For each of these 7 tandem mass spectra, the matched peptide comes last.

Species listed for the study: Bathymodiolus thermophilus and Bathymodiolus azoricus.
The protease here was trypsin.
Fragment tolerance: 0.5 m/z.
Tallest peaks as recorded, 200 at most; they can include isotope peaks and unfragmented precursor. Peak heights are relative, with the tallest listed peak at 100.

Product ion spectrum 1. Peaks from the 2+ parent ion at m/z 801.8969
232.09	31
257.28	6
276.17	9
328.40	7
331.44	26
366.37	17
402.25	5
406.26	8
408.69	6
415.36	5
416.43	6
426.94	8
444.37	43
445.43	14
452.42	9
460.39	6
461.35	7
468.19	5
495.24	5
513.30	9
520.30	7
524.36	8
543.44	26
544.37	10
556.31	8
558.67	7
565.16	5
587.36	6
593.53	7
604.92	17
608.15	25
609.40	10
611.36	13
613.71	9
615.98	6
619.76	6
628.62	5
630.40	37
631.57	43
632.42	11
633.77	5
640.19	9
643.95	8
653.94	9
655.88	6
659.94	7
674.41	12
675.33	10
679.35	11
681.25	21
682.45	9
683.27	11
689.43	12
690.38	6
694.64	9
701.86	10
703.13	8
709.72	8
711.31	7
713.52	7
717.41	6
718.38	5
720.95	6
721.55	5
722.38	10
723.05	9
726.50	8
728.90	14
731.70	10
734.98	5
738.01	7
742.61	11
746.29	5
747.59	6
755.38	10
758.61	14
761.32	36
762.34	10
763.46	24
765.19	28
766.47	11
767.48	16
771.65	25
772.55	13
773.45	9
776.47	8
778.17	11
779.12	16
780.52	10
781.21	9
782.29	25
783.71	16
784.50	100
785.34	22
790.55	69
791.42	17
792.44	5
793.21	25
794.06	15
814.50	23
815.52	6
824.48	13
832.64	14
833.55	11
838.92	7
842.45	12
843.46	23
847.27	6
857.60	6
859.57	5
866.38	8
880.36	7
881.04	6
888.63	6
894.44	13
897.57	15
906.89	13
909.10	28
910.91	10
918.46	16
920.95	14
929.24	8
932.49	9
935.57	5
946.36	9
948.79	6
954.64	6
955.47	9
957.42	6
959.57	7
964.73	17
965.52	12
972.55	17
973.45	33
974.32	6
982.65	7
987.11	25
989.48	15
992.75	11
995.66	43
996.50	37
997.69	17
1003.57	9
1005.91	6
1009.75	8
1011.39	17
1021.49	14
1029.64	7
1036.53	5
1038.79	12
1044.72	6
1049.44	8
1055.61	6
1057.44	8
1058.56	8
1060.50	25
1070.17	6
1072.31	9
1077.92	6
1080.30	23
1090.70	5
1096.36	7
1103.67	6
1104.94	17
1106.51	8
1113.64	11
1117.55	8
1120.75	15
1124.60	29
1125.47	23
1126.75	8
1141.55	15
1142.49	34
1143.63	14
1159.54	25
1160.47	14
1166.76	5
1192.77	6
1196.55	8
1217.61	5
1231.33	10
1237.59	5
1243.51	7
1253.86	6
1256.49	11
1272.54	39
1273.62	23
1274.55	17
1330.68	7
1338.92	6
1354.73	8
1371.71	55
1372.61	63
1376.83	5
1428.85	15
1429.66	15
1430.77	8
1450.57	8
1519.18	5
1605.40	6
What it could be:
- DSYLEYAMSVIVGR | 0.99
Molecular formula: C71H111N17O23S; Mass error: +2.1 ppm; Matched intensity: 24%; Backbone bonds with an ion: 9 of 13; Precursor neutral mass: 1601.779 Da
Marked peaks: 232.09 [y2], 444.37 [y4], 445.43 [y4 iso1], 461.35 [b4-H2O], 543.44 [y5], 544.37 [y5 iso1], 608.15 [b5], 630.40 [y6], 761.32 [y7], 762.34 [y7 iso1], 793.21 [precursor-H2O²⁺], 824.48 [b7-H2O], 832.64 [y8], 842.45 [b7], 955.47 [b8-H2O], 973.45 [b8], 974.32 [b8 iso1], 995.66 [y9], 1060.50 [b9], 1124.60 [y10], 1125.47 [y10 iso1], 1141.55 [b10-H2O], 1159.54 [b10], 1160.47 [b10 iso1], 1272.54 [b11], 1273.62 [b11 iso1], 1371.71 [b12]

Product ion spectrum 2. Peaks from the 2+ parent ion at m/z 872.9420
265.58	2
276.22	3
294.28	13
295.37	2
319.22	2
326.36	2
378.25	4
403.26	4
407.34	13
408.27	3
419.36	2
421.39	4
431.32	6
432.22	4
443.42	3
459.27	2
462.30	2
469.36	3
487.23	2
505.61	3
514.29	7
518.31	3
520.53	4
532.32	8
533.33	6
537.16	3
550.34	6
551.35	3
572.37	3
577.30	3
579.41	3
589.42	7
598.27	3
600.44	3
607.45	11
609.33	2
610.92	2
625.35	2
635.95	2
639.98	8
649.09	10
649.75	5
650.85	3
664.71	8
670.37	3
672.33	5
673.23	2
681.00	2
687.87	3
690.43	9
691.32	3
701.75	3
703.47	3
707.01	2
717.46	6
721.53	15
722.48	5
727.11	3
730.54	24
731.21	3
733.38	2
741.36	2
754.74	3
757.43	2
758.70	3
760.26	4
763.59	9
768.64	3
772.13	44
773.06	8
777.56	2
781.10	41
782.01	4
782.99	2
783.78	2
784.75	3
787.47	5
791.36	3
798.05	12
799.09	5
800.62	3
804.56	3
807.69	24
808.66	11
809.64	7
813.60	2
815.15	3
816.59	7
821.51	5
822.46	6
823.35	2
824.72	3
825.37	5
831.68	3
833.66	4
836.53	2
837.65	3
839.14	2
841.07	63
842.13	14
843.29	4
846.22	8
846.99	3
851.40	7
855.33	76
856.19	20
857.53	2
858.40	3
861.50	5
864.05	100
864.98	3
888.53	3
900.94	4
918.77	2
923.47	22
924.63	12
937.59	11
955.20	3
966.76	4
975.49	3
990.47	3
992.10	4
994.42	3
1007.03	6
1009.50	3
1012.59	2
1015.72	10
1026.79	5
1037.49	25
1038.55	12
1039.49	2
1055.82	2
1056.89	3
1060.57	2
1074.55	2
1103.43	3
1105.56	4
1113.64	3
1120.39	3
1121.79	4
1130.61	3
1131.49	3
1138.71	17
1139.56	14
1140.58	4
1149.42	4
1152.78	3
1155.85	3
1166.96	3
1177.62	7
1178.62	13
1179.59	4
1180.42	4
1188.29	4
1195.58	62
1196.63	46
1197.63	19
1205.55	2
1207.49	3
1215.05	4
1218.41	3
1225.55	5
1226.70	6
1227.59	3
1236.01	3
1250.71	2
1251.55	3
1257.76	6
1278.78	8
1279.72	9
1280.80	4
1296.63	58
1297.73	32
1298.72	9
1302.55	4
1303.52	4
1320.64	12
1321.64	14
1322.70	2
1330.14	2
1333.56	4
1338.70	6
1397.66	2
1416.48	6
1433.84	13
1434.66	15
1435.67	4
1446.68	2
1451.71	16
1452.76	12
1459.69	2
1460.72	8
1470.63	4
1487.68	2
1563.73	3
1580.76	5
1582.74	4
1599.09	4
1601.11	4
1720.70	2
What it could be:
- IATYTGTNDSNSLIFK | 0.99
Molecular formula: C77H121N19O27; Mass error: +0.9 ppm; Matched intensity: 49%; Backbone bonds with an ion: 10 of 15; Precursor neutral mass: 1743.869 Da
Marked peaks: 276.22 [y2-H2O], 294.28 [y2], 407.34 [y3], 408.27 [y3 iso1], 431.32 [b4-H2O], 532.32 [b5-H2O], 550.34 [b5], 551.35 [b5 iso1], 607.45 [y5 or b6], 649.09 [y12²⁺], 690.43 [b7-H2O], 691.32 [b7-H2O iso1], 703.47 [y6-H2O], 721.53 [y6 or y13-H2O²⁺], 730.54 [y13²⁺], 772.13 [y14-H2O²⁺], 781.10 [y14²⁺], 822.46 [b8], 823.35 [b8 iso1], 864.05 [precursor-H2O²⁺], 923.47 [y8], 924.63 [y8 iso1], 1037.49 [y9], 1038.55 [y9 iso1], 1138.71 [y10], 1139.56 [y10 iso1], 1177.62 [y11-H2O], 1178.62 [y11-NH3], 1179.59 [y11-NH3 iso1], 1195.58 [y11], 1196.63 [y11 iso1], 1207.49 [b12-H2O], 1225.55 [b12], 1279.72 [y12-NH3], 1280.80 [y12-NH3 iso1], 1296.63 [y12], 1297.73 [y12 iso1], 1320.64 [b13-H2O], 1321.64 [b13-NH3], 1322.70 [b13-NH3 iso1], 1338.70 [b13], 1434.66 [b14-NH3], 1435.67 [b14-NH3 iso1], 1451.71 [b14], 1452.76 [b14 iso1], 1459.69 [y13], 1580.76 [b15-H2O]

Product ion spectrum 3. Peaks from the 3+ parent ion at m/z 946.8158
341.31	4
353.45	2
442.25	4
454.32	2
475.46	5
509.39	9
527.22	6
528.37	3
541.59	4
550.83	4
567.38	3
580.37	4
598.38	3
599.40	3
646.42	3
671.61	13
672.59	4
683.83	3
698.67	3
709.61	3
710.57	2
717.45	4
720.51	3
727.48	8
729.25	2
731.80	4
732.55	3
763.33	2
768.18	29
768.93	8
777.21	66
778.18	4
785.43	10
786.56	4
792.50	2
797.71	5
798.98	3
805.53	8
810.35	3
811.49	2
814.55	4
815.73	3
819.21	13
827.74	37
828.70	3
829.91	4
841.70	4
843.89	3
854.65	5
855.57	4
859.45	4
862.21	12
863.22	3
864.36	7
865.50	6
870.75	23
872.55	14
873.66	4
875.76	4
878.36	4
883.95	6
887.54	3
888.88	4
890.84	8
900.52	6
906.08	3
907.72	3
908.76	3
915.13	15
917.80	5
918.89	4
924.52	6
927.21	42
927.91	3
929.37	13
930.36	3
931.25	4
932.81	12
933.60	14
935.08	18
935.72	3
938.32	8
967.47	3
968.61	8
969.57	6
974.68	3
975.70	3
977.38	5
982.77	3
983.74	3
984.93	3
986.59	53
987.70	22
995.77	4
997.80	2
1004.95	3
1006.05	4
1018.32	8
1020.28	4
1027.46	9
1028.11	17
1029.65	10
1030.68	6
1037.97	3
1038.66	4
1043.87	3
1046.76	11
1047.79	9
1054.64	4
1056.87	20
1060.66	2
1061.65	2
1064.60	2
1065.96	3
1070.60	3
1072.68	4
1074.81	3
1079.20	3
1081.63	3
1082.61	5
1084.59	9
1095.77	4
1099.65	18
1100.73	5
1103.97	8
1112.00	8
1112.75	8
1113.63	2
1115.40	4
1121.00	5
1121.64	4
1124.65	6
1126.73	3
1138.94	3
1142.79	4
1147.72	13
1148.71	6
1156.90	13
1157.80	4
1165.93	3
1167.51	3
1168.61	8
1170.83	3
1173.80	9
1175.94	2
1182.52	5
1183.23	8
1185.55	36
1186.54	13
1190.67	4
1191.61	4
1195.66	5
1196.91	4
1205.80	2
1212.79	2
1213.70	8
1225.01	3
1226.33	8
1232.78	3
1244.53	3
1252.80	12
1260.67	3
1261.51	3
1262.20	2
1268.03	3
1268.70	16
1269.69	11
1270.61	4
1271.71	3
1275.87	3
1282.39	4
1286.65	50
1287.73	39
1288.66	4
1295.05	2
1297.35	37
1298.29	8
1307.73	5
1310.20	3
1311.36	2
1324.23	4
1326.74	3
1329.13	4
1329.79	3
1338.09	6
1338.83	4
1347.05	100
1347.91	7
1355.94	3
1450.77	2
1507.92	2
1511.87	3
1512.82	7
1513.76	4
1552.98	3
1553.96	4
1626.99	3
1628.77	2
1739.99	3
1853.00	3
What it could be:
- EGLNLAETDELTPQDLINSNPVSAAVK | 0.99
Molecular formula: C121H200N32O46; Mass error: -1.4 ppm; Matched intensity: 52%; Backbone bonds with an ion: 14 of 26; Precursor neutral mass: 2837.426 Da
Marked peaks: 509.39 [b5-H2O], 580.37 [b6-H2O], 598.38 [b6], 671.61 [y7], 672.59 [y7 iso1], 727.48 [b7], 768.18 [y15-H2O²⁺], 777.21 [y15²⁺], 785.43 [y8], 786.56 [y8 iso1], 827.74 [y16²⁺], 870.75 [b16²⁺], 872.55 [y9], 873.66 [y9 iso1], 927.21 [b17²⁺], 968.61 [y10-H2O], 986.59 [y10], 987.70 [y10 iso1], 1027.46 [b19²⁺], 1056.87 [y20²⁺], 1081.63 [y11-H2O], 1084.59 [b20²⁺], 1099.65 [y11], 1100.73 [y11 iso1], 1147.72 [y22-H2O²⁺], 1156.90 [y22²⁺], 1168.61 [b11-NH3], 1173.80 [b22-H2O²⁺], 1185.55 [b11], 1186.54 [b11 iso1], 1212.79 [y12], 1226.33 [b23²⁺], 1252.80 [b24-H2O²⁺], 1268.70 [b12-H2O], 1269.69 [b12-H2O iso1], 1286.65 [b12], 1287.73 [b12 iso1], 1297.35 [b25²⁺], 1347.05 [b26²⁺], 1552.98 [y15], 1853.00 [b17]

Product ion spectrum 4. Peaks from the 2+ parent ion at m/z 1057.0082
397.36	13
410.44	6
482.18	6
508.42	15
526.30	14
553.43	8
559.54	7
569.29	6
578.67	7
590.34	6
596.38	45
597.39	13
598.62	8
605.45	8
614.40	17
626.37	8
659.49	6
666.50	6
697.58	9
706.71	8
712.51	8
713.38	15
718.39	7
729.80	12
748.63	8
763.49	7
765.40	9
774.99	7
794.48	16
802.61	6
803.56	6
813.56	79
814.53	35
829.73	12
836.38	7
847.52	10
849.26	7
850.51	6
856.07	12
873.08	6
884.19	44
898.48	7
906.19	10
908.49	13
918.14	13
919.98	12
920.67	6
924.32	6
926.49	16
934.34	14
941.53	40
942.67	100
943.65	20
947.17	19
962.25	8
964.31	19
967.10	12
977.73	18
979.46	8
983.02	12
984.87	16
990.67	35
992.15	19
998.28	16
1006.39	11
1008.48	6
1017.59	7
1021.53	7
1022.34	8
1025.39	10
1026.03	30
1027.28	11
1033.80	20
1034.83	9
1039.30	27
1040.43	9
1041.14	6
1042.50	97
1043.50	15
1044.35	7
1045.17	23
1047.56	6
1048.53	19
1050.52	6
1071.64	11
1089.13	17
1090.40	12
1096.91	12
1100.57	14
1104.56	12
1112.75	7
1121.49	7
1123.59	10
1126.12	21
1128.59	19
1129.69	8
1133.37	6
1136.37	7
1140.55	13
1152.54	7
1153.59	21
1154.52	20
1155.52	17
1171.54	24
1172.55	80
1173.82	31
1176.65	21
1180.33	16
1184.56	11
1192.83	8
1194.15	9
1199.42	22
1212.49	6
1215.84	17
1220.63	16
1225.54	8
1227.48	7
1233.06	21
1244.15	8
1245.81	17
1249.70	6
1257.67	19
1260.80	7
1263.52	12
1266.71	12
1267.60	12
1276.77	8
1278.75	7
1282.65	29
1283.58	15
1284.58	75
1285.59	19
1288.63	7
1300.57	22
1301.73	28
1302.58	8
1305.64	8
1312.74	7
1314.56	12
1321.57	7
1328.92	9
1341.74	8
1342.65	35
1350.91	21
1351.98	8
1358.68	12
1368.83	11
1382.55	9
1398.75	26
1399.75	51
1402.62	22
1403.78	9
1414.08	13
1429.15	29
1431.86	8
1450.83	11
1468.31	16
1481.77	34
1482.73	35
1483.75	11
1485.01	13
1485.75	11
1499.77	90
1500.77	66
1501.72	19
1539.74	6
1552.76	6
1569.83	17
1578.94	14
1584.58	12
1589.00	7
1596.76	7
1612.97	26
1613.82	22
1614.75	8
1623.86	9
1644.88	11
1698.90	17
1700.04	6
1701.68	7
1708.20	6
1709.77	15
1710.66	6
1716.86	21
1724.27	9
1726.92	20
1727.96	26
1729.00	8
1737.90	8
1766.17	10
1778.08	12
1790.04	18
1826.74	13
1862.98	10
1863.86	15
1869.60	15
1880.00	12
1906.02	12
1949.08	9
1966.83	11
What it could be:
- DATVNITNLETGATWEYSK | 0.99
Molecular formula: C92H141N23O34; Mass error: +0.3 ppm; Matched intensity: 37%; Backbone bonds with an ion: 15 of 18; Precursor neutral mass: 2112.002 Da
Marked peaks: 397.36 [y3], 526.30 [y4], 596.38 [b6-H2O], 614.40 [b6], 712.51 [y5], 813.56 [y6], 814.53 [y6 iso1], 884.19 [y7], 941.53 [y8], 942.67 [b9], 943.65 [b9 iso1], 1042.50 [y9], 1043.50 [y9 iso1], 1071.64 [b10], 1171.54 [y10], 1172.55 [b11], 1282.65 [b13-H2O], 1283.58 [b13-H2O iso1], 1284.58 [y11], 1285.59 [y11 iso1], 1300.57 [b13], 1398.75 [y12], 1499.77 [y13], 1500.77 [y13 iso1], 1569.83 [b15-H2O], 1612.97 [y14], 1613.82 [y14 iso1], 1698.90 [b16-H2O], 1700.04 [b16-H2O iso1], 1716.86 [b16], 1726.92 [y15], 1727.96 [y15 iso1], 1862.98 [b17-NH3], 1880.00 [b17], 1966.83 [b18]

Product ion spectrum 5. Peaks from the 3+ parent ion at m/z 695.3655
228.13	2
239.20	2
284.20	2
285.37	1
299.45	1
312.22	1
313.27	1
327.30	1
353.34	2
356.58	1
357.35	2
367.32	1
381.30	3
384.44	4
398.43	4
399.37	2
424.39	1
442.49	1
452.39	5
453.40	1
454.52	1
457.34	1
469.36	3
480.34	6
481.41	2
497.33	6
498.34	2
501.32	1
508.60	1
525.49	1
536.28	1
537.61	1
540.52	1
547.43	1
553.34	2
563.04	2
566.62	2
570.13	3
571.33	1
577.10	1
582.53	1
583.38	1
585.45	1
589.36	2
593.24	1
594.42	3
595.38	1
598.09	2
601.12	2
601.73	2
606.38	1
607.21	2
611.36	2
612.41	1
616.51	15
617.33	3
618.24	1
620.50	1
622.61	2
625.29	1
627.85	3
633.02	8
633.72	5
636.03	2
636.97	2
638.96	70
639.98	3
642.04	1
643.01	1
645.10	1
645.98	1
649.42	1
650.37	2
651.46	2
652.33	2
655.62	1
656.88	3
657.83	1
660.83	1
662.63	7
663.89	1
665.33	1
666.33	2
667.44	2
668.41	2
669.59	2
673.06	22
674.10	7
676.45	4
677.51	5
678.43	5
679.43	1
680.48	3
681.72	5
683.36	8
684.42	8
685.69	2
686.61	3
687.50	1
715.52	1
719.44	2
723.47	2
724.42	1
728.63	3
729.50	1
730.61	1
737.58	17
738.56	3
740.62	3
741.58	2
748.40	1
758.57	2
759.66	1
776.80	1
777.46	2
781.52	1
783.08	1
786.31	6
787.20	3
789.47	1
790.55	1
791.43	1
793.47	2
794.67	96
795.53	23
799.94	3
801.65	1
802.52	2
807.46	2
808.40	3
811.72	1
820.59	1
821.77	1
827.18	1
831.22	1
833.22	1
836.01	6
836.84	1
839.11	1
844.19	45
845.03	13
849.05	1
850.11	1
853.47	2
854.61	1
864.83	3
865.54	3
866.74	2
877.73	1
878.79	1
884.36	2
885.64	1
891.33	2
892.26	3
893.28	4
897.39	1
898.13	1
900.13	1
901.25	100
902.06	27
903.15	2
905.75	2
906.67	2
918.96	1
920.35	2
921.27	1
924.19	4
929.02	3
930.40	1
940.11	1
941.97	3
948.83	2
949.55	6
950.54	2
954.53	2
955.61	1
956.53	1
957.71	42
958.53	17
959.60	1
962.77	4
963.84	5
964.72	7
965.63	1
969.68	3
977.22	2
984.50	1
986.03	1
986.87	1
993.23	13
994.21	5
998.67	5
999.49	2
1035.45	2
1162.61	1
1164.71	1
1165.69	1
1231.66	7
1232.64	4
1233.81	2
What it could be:
- VAINVNELPVDLMSFSAHK | 0.99
Molecular formula: C93H150N24O28S; Mass error: -1.2 ppm; Matched intensity: 49%; Backbone bonds with an ion: 10 of 18; Precursor neutral mass: 2083.075 Da
Marked peaks: 497.33 [b5], 498.34 [b5 iso1], 616.51 [y11²⁺], 638.96 [y17³⁺], 673.06 [y12²⁺], 676.45 [y6], 737.58 [y13²⁺], 794.67 [y14²⁺], 844.19 [y15²⁺], 853.47 [b8], 854.61 [b8 iso1], 901.25 [y16²⁺ or b17²⁺], 920.35 [y8], 921.27 [y8 iso1], 957.71 [y17²⁺], 993.23 [y18²⁺], 1035.45 [y9], 1231.66 [y11], 1232.64 [y11 iso1]

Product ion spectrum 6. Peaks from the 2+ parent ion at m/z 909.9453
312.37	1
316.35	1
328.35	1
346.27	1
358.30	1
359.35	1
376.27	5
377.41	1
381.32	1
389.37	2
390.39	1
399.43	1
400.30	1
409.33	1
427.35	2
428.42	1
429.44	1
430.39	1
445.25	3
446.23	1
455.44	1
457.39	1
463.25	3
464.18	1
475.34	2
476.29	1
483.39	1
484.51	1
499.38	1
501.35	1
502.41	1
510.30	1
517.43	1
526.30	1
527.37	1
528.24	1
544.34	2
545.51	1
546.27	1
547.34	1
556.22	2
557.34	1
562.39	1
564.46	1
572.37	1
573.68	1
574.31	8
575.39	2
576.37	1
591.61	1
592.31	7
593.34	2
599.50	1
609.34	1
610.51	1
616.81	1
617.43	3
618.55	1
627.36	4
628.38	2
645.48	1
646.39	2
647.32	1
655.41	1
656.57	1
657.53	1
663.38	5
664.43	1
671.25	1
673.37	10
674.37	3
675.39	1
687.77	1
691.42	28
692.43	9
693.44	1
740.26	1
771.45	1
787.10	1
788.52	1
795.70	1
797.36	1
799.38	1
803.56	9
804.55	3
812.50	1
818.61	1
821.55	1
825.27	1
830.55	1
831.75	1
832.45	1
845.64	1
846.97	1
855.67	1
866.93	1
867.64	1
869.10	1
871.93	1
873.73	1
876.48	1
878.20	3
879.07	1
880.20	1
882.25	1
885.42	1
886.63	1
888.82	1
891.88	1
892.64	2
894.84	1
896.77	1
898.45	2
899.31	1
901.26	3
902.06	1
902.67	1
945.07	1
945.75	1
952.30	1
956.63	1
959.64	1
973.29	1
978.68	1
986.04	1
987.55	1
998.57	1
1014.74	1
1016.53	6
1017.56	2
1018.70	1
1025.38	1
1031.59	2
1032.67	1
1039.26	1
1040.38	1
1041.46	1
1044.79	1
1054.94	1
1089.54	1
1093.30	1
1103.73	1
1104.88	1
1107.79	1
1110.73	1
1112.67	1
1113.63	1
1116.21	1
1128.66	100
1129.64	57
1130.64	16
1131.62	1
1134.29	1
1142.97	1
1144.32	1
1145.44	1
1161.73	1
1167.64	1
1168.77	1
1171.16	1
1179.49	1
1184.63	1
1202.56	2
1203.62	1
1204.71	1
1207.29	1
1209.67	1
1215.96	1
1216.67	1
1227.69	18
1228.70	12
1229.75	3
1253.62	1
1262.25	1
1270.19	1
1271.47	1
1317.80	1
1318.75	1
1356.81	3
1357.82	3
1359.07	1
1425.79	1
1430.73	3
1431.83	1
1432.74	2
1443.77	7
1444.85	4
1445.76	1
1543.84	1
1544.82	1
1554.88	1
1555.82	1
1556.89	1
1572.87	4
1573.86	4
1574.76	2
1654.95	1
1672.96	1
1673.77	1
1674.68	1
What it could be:
- M[Oxidation]VESEVPEVWDILEK | 0.99
Molecular formula: C81H127N17O28S; Mass error: +0.2 ppm; Matched intensity: 69%; Backbone bonds with an ion: 8 of 14; Precursor neutral mass: 1817.876 Da
Marked peaks: 376.27 [b3], 377.41 [b3 iso1], 389.37 [y3], 390.39 [y3 iso1], 445.25 [b4-H2O], 446.23 [b4-H2O iso1], 463.25 [b4], 464.18 [b4 iso1], 574.31 [b5-H2O], 575.39 [b5-H2O iso1], 592.31 [b5], 593.34 [b5 iso1], 617.43 [y5], 618.55 [y5 iso1], 663.38 [a6], 673.37 [b6-H2O], 691.42 [b6], 692.43 [b6 iso1], 803.56 [y6], 804.55 [y6 iso1], 901.26 [precursor-H2O²⁺], 1016.53 [b9], 1017.56 [b9 iso1], 1128.66 [y9], 1129.64 [y9 iso1], 1227.69 [y10], 1228.70 [y10 iso1], 1356.81 [y11], 1357.82 [y11 iso1], 1430.73 [b12], 1431.83 [b12 iso1], 1443.77 [y12], 1444.85 [y12 iso1], 1572.87 [y13], 1573.86 [y13 iso1]

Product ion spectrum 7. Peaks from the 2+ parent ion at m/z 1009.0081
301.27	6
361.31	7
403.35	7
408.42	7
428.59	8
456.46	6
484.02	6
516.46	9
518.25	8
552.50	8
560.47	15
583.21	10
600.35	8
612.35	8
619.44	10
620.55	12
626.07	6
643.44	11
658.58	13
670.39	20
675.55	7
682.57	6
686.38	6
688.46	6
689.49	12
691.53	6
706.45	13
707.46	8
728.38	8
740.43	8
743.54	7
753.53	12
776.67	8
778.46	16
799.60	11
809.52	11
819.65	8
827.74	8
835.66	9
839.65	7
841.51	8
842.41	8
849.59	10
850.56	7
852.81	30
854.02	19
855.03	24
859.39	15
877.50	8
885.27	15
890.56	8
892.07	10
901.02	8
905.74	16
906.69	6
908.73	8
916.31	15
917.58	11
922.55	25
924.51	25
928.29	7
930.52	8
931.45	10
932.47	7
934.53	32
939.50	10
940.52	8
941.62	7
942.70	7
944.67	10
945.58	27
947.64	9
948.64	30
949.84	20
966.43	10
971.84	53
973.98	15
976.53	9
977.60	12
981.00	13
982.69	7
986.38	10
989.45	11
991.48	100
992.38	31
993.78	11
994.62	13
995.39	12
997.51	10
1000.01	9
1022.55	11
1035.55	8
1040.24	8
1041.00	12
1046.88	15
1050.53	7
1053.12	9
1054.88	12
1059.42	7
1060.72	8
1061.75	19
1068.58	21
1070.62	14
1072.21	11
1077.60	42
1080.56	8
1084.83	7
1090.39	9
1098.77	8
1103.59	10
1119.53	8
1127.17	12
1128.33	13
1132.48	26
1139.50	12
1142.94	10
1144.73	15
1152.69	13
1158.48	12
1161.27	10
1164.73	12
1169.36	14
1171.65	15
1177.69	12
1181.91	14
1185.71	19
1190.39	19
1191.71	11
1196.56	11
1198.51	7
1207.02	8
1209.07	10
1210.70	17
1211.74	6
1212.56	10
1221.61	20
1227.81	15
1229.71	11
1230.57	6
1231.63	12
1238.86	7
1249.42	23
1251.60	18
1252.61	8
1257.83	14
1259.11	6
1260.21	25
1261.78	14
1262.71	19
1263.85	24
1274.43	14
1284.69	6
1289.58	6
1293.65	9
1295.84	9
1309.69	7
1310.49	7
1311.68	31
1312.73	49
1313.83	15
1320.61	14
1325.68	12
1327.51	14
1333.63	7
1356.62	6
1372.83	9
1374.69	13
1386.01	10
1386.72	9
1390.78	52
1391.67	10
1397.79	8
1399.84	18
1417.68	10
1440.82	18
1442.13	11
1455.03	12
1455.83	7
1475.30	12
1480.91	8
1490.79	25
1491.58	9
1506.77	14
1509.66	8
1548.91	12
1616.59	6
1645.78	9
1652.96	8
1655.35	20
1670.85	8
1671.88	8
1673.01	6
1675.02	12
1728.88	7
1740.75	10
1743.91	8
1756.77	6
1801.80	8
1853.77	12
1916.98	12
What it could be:
- GSAQALVEALEELSTDEVR | 0.90
Molecular formula: C84H141N23O34; Mass error: +0.3 ppm; Matched intensity: 15%; Backbone bonds with an ion: 10 of 18; Precursor neutral mass: 2016.002 Da
Marked peaks: 403.35 [y3], 518.25 [y4], 619.44 [y5], 688.46 [y6-H2O], 706.45 [y6], 728.38 [a8], 809.52 [b9-H2O], 819.65 [y7], 922.55 [b10-H2O], 930.52 [y8-H2O], 948.64 [y8], 949.84 [y8 iso1], 971.84 [y18-H2O²⁺], 1000.01 [precursor-H2O²⁺], 1077.60 [y9], 1198.51 [b12], 1261.78 [y11], 1311.68 [b13], 1390.78 [y12], 1391.67 [y12 iso1], 1743.91 [b17]